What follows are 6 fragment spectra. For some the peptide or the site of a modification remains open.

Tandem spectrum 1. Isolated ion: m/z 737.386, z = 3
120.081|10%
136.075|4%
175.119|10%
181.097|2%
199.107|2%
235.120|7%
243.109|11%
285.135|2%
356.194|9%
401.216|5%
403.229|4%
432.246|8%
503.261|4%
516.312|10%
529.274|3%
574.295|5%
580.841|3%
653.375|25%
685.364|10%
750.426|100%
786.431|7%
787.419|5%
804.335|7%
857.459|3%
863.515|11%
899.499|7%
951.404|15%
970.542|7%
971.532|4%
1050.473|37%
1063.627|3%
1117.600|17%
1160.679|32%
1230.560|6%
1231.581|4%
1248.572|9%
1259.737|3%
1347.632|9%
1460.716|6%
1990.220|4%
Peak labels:
120.081 immonium F
175.119 y1
181.097 int PT-H2O
199.107 int PT
235.120 int PH
285.135 int HF
403.229 y3
516.312 y4
580.841 y10^2+
653.375 y5
750.426 y6
804.335 b7
863.515 y7
951.404 b8
1050.473 b9
1063.627 y9
1160.679 y10
1230.560 b11-H2O
1248.572 b11
1259.737 y11
1347.632 b12
1460.716 b13
Proposed peptides: {"MGTEFTHFVPTVLPHIIDR": 0.99}
Protein's organism: Trichoplusia ni | Measured neutral mass: 2209.136 Da | Residues whose order the peaks leave open: M1-H7, I17-D18

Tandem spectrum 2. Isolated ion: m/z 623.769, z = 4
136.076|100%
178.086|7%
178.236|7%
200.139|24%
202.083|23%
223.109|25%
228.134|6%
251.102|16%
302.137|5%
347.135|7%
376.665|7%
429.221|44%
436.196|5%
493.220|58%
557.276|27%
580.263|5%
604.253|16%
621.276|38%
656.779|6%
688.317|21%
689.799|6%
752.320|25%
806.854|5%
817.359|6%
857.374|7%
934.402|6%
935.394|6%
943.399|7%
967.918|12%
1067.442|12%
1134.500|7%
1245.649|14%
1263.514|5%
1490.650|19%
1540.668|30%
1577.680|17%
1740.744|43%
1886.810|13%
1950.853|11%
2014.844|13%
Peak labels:
136.076 immonium Y
200.139 int NI-CO
202.083 int SN
223.109 a2
228.134 int NI
251.102 b2
347.135 b3-H2O
376.665 y6^2+
429.221 y4-CH4SO
436.196 y3
493.220 y4
557.276 y5-CH4SO
604.253 y5-NH3
621.276 y5
656.779 b11^2+
688.317 y6-CH4SO
752.320 y6
817.359 y7-CH4SO
934.402 y8-H2O
943.399 y16^2+
1067.442 y9
1540.668 b13
1740.744 b15
2014.844 y17
Proposed peptides: {"YSNIESTDHQHLDAEMQGNM(ox)R": 0.99}
Measured neutral mass: 2491.047 Da | Residues whose order the peaks leave open: Y1-S2, N3-I4, S6-H11, A14-E15, N19-R21

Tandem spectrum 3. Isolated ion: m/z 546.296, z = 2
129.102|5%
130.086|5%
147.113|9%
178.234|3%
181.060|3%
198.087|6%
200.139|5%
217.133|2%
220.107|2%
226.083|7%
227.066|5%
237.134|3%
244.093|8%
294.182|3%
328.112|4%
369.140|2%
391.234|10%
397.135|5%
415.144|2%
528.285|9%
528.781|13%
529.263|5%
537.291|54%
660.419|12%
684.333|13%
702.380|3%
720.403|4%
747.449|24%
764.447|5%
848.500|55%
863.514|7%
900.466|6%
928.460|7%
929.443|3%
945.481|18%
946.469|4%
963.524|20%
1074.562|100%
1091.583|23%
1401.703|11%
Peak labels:
129.102 y1-H2O
130.086 y1-NH3
147.113 y1
226.083 b2-H2O
227.066 b2-NH3
244.093 b2
294.182 y2
328.112 b3-NH3
391.234 y3
415.144 b4-NH3
537.291 parent-H2O^2+
660.419 y5
684.333 b6-NH3
747.449 y6
848.500 y7
928.460 b8-NH3
945.481 b8
963.524 y8
1091.583 parent
Proposed peptides: {"QDTSIRPFK": 0.99}
Measured neutral mass: 1090.577 Da | Residues whose order the peaks leave open: I5-R6

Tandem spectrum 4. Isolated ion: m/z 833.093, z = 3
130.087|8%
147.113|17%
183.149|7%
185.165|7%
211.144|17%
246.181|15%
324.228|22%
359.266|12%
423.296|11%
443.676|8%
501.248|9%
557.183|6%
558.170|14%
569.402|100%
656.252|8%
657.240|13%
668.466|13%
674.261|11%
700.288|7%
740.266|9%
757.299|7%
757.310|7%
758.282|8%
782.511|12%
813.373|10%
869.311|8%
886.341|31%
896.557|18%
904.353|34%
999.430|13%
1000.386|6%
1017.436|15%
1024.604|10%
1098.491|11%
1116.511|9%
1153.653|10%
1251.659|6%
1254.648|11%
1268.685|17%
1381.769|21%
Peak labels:
130.087 y1-NH3
147.113 y1
183.149 int PL-CO
211.144 int PL
246.181 y2
324.228 int PLL
359.266 y3
423.296 int VPLL
557.183 b5-H2O
558.170 b5-NH3
569.402 y5
656.252 b6-H2O
657.240 b6-NH3
668.466 y6
674.261 b6
757.299 b7-H2O
758.282 b7-NH3
782.511 y7
886.341 b8-H2O
896.557 y8
904.353 b8
999.430 b9-H2O
1017.436 b9
1098.491 b10-H2O
1116.511 b10
1153.653 y10
1251.659 y11-NH3
1268.685 y11
1381.769 y12
Proposed peptides: {"QTDDDVTEIVIDEQNNVPLLVK": 0.99}
Protein's organism: Trichoplusia ni | Measured neutral mass: 2496.257 Da | Residues whose order the peaks leave open: Q1-V6, T7-E8, E13-Q14, P18-L19

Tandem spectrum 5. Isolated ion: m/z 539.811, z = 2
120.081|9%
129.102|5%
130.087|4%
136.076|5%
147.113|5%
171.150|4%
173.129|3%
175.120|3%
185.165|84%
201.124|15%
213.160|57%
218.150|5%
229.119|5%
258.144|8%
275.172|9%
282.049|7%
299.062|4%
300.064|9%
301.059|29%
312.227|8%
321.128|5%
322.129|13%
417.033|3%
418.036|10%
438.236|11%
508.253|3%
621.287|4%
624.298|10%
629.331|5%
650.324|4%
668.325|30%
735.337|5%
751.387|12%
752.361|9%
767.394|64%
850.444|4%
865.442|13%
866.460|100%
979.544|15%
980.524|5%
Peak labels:
129.102 y1-H2O
130.087 y1-NH3
136.076 immonium Y
147.113 y1
185.165 a2
201.124 int VE-CO
213.160 b2
229.119 int VE
258.144 y2-NH3
275.172 y2
312.227 b3
438.236 y3
668.325 y5
767.394 y6
866.460 y7
979.544 y8
Proposed peptides: {"VLVVETYQK": 0.99}
Protein's organism: Trichoplusia ni | Measured neutral mass: 1077.607 Da | Residues whose order the peaks leave open: E5-T6

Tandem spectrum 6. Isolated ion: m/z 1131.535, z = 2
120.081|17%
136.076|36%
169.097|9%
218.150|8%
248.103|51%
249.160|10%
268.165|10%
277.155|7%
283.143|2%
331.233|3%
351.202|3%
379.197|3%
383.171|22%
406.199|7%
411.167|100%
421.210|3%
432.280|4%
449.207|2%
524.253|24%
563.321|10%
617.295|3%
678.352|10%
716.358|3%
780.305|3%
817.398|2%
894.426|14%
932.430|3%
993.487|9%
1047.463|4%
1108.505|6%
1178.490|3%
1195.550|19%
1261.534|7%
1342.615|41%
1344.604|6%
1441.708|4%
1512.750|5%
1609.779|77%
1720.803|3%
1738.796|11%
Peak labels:
120.081 immonium F
524.253 b4
1609.779 y14
1720.803 y15-H2O
1738.796 y15
Proposed peptides: {"(pyro)-QRQQELEQALQESSQFSDK": 0.60}
Measured neutral mass: 2261.055 Da

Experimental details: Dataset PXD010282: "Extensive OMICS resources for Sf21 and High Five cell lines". Organisms in this study: Spodoptera frugiperda and Trichoplusia ni. The protein sample was treated with trypsin for digestion. Note that fragments of known charge are reported as if singly charged.